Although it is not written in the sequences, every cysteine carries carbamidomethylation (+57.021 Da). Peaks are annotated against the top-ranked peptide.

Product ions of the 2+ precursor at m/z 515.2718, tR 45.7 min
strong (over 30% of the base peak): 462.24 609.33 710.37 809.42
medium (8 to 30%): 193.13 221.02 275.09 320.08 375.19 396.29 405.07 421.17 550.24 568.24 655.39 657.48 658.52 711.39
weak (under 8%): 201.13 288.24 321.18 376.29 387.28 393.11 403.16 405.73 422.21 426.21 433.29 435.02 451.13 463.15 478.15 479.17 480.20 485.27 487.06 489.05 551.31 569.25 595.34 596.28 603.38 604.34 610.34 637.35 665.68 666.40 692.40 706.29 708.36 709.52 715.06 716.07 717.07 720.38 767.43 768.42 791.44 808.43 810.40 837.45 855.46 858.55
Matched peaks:
710.37	y6+
609.33	y5+
462.24	y4+
809.42	y7+
320.08	b3+
221.02	b2+
421.17	b4+
711.39	y6+ iso1
405.07	y7++
550.24	b5-H2O+
193.13	a2+
396.29	y7-H2O++
375.19	y3+
568.24	b5+
655.39	b6+
810.40	y7+ iso1
610.34	y5+ iso1
288.24	y2+
791.44	y7-H2O+
637.35	b6-H2O+
403.16	b4-H2O+
463.15	y4+ iso1
692.40	y6-H2O+
551.31	b5-H2O+ iso1
376.29	y3+ iso1
569.25	b5+ iso1
422.21	b4+ iso1
855.46	b8+
837.45	b8-H2O+
Shortlist:
* GYVTFSSIR (confidence 0.99)
Modified residues: none
Chemical formula: C47H72N12O14
Calculated monoisotopic mass: 1028.5291 Da
Mass error: -0.0 ppm
Source protein: Probable eukaryotic initiation factor 4A (TCDM_00483, V5BS80)
Location: 277-285
Organism: Trypanosoma cruzi

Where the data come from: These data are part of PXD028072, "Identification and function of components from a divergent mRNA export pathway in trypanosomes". The origin of the sample is Trypanosoma cruzi Dm28c. Recorded for this sample: strain: Dm28c; genotype: wild type. The peptides come from proteins digested with trypsin. The instrument was LTQ Orbitrap XL ETD. MS2 resolution: low (0.5 m/z tolerance).